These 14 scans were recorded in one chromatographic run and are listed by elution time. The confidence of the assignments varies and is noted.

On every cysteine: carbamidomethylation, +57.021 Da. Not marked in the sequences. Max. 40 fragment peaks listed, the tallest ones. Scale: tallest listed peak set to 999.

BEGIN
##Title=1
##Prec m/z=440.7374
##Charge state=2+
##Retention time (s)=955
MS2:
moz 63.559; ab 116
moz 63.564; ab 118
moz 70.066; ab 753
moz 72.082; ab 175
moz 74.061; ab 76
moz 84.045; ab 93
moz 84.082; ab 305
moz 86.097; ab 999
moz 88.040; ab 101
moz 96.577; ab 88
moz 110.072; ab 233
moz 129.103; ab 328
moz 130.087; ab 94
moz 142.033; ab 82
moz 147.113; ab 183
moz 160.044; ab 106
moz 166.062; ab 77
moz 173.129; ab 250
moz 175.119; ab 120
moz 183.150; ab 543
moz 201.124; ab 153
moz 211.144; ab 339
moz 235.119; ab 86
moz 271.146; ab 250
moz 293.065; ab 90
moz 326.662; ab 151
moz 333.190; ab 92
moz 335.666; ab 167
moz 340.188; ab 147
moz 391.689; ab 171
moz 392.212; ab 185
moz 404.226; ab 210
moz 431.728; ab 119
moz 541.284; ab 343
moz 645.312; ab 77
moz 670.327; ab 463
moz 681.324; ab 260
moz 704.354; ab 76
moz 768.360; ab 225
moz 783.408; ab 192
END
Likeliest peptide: PLEHATGR [0.99]
Backbone bonds with an ion: 6 of 7
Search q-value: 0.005
Peptide ends: one end was not made by the enzyme
Ion assignments:
70.066: imm P
74.061: imm T
84.045: imm E-H2O
86.097: imm L/I
110.072: imm H
175.119: y1
183.150: a2
211.144: b2
271.146: y5++
326.662: y6-H2O++
333.190: y3
335.666: y6++
340.188: b3
392.212: y7++
404.226: y4
431.728: precursor-H2O++
541.284: y5
670.327: y6
783.408: y7

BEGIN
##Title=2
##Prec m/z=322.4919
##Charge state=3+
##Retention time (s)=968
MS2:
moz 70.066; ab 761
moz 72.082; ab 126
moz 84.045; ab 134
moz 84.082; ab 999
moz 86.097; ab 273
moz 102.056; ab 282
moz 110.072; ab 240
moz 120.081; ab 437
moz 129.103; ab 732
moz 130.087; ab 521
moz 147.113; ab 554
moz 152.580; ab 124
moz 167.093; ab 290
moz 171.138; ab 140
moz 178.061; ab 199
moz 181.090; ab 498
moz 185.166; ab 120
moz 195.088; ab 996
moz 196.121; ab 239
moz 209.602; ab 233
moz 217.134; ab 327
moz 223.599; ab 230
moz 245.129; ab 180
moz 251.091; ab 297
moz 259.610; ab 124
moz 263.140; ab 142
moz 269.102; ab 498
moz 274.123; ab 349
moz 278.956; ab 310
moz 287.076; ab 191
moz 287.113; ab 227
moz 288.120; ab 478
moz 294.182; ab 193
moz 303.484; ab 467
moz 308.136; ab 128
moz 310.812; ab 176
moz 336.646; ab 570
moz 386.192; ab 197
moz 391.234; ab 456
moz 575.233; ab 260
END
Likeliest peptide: GGGHHEPFK [0.55] or other [0.45]
Ion assignments:
70.066: imm P
84.045: imm E-H2O
84.082: imm K-NH3
102.056: imm E
110.072: imm H
120.081: imm F
129.103: y1-H2O
130.087: y1-NH3
147.113: y1
196.121: y3++
223.599: b5++
288.120: b6++
294.182: y2
303.484: y8+++
336.646: b7++
391.234: y3
575.233: b6

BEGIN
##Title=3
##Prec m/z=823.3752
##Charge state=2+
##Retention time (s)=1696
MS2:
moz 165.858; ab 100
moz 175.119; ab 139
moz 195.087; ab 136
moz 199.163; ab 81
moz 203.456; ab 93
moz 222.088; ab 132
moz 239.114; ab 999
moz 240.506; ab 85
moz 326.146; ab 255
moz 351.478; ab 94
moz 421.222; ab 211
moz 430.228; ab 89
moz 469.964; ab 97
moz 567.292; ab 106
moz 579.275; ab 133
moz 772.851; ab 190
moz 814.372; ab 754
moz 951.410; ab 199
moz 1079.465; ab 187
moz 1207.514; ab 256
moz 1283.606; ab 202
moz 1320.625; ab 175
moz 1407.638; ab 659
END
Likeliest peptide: THSLQQQEN(deam)TDSTR [0.85] or THSLQQQ(deam)ENTDSTR [0.10]
The peaks do not settle the modification site.
Backbone bonds with an ion: 8 of 13
Ion assignments under the best match:
175.119: y1
239.114: b2
326.146: b3
421.222: b4-H2O
567.292: b5
579.275: y5
772.851: y13++
814.372: precursor-H2O++
951.410: y8
1079.465: y9
1207.514: y10
1407.638: y12

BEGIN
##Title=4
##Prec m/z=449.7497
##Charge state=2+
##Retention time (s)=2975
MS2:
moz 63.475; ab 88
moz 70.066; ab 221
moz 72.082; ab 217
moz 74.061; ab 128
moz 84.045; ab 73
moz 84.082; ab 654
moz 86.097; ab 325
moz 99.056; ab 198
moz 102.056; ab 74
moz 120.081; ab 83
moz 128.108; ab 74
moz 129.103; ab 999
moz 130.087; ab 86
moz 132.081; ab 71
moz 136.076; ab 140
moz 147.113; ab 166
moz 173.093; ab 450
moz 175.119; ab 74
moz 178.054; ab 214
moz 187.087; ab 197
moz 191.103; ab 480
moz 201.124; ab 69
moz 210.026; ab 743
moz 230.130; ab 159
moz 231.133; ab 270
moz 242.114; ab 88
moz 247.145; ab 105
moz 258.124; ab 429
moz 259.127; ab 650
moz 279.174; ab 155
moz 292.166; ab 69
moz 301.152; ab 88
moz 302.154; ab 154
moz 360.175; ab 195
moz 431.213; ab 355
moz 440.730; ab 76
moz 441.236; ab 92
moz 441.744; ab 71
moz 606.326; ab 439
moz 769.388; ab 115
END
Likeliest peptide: KYPSFQK selected as M+1 [0.40] or other [0.60]
Ion assignments:
70.066: imm P
84.045: imm Q-NH3
84.082: imm K-NH3
120.081: imm F
129.103: y1-H2O
130.087: y1-NH3
136.076: imm Y
147.113: y1
292.166: b2
440.730: precursor-NH3++
441.236: precursor-NH3++ 13C
606.326: y5
769.388: y6

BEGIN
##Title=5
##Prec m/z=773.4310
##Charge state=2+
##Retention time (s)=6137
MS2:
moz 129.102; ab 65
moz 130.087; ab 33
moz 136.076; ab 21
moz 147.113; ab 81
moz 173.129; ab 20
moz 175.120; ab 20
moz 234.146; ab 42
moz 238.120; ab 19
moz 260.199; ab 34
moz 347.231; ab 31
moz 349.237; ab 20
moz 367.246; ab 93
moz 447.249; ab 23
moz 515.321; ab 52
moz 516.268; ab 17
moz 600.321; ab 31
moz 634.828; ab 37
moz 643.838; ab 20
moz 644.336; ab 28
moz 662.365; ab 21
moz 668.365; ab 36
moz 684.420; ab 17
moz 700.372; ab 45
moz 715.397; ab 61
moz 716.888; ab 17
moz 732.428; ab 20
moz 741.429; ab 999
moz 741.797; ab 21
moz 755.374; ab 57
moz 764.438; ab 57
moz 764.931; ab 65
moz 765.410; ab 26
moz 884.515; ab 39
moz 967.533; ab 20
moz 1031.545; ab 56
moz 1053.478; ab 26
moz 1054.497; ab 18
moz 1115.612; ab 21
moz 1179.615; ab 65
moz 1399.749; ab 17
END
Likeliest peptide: LPRPPPPEM(ox)PASLK [0.99]
Backbone bonds with an ion: 8 of 13
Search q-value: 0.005
Peptide ends: one end was not made by the enzyme
Ion assignments:
129.102: y1-H2O
130.087: y1-NH3
147.113: y1
260.199: y2
347.231: y3
349.237: b3-H2O
367.246: b3
515.321: y5
516.268: b9++
600.321: b11++
634.828: b12-H2O++
643.838: b12++
644.336: y6-H2O
662.365: y6
668.365: y12++
700.372: b13++
716.888: y13++
741.429: precursor-CH4SO++
764.438: precursor-H2O++
764.931: precursor-NH3++
884.515: b8
1031.545: b9
1115.612: y11-CH4SO
1179.615: y11
1399.749: b13

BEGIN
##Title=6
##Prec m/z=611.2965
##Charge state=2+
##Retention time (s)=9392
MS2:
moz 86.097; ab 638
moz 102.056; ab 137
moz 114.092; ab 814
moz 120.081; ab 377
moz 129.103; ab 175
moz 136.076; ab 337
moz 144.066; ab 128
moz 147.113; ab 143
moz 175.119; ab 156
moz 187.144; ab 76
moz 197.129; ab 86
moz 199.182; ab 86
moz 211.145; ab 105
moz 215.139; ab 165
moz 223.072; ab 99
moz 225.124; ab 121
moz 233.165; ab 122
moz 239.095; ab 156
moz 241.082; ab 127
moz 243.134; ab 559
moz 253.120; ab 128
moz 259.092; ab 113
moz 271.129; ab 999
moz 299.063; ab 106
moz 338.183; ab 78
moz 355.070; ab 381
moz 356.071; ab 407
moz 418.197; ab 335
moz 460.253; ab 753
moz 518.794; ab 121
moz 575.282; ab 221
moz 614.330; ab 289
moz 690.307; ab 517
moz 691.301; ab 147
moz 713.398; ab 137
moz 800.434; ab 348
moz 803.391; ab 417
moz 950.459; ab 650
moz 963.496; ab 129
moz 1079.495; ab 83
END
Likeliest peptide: (ac)-ESYSVYIYR [0.55] or other [0.45]
Ion assignments:
86.097: imm L/I
102.056: imm E
136.076: imm Y
144.066: a1
175.119: y1
241.082: b2-H2O
259.092: b2
338.183: y2
614.330: y4
713.398: y5
800.434: y6
963.496: y7

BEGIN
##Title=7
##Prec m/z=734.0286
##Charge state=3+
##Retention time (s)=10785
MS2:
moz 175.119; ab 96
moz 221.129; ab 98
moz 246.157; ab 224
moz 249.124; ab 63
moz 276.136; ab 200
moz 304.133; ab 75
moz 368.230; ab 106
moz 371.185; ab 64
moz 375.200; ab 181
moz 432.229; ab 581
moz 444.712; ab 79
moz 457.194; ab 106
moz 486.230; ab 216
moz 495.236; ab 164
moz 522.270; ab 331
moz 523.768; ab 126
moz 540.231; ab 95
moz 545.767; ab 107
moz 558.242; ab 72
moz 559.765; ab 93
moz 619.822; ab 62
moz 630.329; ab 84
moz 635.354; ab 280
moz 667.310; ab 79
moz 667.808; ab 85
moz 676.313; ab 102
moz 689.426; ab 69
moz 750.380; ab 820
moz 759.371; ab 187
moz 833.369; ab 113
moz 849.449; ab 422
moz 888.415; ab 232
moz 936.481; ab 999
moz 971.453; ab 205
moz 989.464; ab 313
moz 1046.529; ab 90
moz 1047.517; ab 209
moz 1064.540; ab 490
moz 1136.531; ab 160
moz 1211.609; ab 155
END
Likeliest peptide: unassigned

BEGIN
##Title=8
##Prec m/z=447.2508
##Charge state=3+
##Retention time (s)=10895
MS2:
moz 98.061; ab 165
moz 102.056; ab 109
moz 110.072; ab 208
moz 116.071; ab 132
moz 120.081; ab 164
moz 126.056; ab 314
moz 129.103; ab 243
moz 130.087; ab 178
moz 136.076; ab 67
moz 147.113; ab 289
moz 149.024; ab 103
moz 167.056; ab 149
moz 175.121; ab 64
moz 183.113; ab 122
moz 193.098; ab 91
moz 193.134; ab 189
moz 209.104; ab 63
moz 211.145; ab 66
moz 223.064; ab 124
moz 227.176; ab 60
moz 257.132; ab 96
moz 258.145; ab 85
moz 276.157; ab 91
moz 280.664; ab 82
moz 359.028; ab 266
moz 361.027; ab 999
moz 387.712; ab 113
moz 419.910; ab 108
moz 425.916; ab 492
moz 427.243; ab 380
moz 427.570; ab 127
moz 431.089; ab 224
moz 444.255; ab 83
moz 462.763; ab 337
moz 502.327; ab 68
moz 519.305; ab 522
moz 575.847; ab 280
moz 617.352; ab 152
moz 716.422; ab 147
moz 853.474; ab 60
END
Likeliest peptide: (ac)-M(ox)LLAHVDLIEK [0.90]
Backbone bonds with an ion: 9 of 10
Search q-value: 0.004
Ion assignments:
102.056: imm E
110.072: imm H
129.103: y1-H2O
130.087: y1-NH3
147.113: y1
258.145: y2-H2O
276.157: y2
425.916: precursor-CH4SO+++
427.243: y7++
462.763: y8++
502.327: y4
519.305: y9++
575.847: y10++
617.352: y5
716.422: y6
853.474: y7

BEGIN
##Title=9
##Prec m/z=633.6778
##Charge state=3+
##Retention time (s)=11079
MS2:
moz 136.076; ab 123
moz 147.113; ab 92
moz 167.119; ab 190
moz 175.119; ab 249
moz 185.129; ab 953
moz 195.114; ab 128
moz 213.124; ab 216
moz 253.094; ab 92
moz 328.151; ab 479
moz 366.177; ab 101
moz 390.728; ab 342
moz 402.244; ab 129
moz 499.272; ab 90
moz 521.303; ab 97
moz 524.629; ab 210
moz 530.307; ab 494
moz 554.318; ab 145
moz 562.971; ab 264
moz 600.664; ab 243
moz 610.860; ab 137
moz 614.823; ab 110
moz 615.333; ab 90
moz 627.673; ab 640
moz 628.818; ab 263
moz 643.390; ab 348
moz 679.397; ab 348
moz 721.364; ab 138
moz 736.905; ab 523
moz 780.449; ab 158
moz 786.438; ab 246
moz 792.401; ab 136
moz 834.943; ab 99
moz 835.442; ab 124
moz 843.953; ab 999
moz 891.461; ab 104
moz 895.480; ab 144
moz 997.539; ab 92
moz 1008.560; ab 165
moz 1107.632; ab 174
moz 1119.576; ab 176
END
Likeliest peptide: (ac)-GLDVDHLVIEHINVQR [0.80] or other [0.20]
Ion assignments:
175.119: y1
185.129: a2
195.114: b2-H2O
213.124: b2
253.094: internal DH
328.151: b3
366.177: internal DHL
402.244: y3
524.629: y13+++
554.318: y9++
562.971: y14+++
600.664: y15+++
610.860: y10++
627.673: precursor-H2O+++
679.397: y11++
736.905: y12++
786.438: y13++
792.401: b7
834.943: y14-H2O++
835.442: y14-NH3++
843.953: y14++
891.461: b8
895.480: y7
1008.560: y8
1107.632: y9

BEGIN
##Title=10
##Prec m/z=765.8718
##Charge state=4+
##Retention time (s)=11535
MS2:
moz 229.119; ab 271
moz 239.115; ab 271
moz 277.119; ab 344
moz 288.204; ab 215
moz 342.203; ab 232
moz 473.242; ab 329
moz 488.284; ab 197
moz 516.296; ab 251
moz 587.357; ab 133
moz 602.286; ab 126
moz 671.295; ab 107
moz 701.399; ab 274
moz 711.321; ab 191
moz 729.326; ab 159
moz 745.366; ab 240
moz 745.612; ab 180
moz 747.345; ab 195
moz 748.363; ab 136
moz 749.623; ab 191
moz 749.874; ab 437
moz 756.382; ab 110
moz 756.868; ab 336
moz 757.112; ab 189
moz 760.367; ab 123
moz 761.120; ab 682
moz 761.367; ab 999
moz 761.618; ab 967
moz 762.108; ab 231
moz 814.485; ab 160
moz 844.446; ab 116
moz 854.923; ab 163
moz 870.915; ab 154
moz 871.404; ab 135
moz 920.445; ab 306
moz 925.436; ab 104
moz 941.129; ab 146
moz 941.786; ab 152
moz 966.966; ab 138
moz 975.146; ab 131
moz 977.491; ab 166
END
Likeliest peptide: HTVEEFVEGLSHFDKEGN(deam)GMINVAELR selected as M+2 [0.85] or other [0.15]
Backbone bonds with an ion: 7 of 26
Ion assignments:
239.115: b2
288.204: y2
342.203: y6-H2O++
488.284: y4
587.357: y5
701.399: y6
756.868: b13++
761.120: precursor-NH3++++
761.367: precursor-NH3++++ 13C
761.618: precursor-NH3++++ 13C2
814.485: y7

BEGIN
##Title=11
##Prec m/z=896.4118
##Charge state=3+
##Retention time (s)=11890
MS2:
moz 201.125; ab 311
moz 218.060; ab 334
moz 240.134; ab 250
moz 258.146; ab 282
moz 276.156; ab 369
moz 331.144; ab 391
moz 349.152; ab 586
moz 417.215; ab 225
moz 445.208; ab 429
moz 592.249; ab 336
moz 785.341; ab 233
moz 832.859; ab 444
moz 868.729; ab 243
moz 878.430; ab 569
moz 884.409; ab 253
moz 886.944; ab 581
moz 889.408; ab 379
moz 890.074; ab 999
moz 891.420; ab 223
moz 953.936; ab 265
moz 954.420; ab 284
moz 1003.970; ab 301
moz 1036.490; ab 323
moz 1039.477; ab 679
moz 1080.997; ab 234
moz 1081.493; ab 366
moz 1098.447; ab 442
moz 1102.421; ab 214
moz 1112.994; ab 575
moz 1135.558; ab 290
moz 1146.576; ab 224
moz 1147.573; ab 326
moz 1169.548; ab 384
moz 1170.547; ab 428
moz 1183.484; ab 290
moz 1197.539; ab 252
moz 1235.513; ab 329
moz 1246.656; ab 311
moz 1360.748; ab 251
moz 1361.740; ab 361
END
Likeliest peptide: QGYIM(ox)ATQIGQIMHGMEQDFDEK selected as M+1 [0.90]
Backbone bonds with an ion: 9 of 22
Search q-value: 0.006
Ion assignments:
258.146: y2-H2O
276.156: y2
331.144: b3-H2O
349.152: b3
445.208: b4-NH3
592.249: b5-NH3
832.859: y14++
889.408: y15++
890.074: precursor-H2O+++
891.420: b8-H2O
1003.970: y17++
1039.477: y18++
1080.997: y19-CH4SO++
1081.493: y19-CH4SO++ 13C
1098.447: y9
1112.994: y19++
1169.548: y20++
1197.539: b21-NH3++
1235.513: y10

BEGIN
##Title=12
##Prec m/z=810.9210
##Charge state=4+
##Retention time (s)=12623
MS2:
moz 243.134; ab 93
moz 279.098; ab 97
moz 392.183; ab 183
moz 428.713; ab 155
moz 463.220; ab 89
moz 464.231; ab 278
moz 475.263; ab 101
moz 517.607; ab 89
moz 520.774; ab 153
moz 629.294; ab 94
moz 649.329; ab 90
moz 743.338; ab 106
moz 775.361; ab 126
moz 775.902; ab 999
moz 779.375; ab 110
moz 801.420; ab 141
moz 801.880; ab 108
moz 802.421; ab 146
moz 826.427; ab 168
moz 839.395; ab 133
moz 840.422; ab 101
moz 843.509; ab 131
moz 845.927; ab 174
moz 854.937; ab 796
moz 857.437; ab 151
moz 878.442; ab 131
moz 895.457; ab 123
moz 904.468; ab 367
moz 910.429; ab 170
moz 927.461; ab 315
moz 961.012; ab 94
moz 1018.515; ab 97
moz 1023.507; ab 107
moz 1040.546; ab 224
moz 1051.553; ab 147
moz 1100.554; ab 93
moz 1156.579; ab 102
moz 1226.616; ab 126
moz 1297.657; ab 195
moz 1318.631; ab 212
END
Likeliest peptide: no reliable match

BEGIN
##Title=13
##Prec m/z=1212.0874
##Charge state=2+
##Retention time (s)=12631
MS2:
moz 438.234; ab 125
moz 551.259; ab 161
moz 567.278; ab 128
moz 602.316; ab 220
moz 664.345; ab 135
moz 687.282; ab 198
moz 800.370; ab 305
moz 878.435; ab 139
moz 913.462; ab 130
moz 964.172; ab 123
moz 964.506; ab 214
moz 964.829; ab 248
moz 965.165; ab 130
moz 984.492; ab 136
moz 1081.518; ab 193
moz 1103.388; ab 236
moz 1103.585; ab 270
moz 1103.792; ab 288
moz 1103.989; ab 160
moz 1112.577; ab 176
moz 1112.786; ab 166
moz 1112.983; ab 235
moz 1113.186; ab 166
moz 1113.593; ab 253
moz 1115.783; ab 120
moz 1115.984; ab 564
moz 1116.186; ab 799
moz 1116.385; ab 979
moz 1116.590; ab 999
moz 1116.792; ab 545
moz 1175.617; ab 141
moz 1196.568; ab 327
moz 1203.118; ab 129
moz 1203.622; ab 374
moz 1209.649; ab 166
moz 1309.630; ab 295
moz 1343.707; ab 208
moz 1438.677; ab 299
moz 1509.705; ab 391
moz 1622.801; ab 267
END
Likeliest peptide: AEDIEEILAEIDGSQIEEYQK selected as M+1 [0.90]
Backbone bonds with an ion: 8 of 20
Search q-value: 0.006
Ion assignments:
438.234: y3
567.278: y4
687.282: b6
800.370: b7
913.462: b8
984.492: b9
1081.518: y9
1309.630: y11
1438.677: y12
1509.705: y13
1622.801: y14

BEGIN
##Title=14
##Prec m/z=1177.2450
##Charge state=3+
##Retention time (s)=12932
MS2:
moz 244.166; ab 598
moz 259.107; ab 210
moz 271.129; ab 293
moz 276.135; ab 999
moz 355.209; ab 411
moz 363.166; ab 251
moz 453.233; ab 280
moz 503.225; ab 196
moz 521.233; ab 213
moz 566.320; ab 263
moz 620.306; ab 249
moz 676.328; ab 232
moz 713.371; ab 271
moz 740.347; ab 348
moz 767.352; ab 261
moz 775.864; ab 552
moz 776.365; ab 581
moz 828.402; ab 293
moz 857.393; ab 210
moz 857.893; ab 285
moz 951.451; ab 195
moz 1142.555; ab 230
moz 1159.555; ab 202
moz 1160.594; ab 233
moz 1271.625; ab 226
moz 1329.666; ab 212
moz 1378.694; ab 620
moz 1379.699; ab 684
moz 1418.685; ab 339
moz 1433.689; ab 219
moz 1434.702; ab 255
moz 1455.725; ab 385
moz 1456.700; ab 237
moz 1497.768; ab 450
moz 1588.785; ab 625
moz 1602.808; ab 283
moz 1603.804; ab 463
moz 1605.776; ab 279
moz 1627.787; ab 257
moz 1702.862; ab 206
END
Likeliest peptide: none found

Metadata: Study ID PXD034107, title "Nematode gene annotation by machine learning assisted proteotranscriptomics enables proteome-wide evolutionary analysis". organism=Caenorhabditis elegans. enzyme=trypsin. These are HCD spectra acquired on Q Exactive.